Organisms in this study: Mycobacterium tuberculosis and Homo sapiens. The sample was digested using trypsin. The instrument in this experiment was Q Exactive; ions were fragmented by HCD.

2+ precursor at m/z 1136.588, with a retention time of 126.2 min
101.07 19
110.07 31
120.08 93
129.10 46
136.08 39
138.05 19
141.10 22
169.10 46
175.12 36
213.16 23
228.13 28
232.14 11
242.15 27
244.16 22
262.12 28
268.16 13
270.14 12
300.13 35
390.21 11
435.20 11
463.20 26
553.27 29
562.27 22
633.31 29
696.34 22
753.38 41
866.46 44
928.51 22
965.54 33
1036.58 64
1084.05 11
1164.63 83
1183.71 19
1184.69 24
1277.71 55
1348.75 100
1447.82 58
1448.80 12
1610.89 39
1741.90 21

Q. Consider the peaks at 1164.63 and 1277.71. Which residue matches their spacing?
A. A residue mass of 113.08, that of leucine or isoleucine (L/I), matches the observed gap of 113.08.

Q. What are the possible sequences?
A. FNTPAMYVAIQAVLSLYASGR - secure

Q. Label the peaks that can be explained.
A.
* 101.07 = imm. Q
* 120.08 = imm. F
* 136.08 = imm. Y
* 141.10 = int(PA-CO)
* 169.10 = int(PA)
* 175.12 = y1
* 213.16 = int(VL)
* 232.14 = y2
* 242.15 = int(IQ)
* 262.12 = b2
* 270.14 = int(TPA)
* 300.13 = int(PAM)
* 390.21 = y4
* 463.20 = int(PAMY)
* 553.27 = y5
* 562.27 = int(PAMYV)
* 633.31 = int(PAMYVA)
* 753.38 = y7
* 866.46 = y8
* 965.54 = y9
* 1036.58 = y10
* 1164.63 = y11
* 1277.71 = y12
* 1348.75 = y13
* 1447.82 = y14
* 1610.89 = y15
* 1741.90 = y16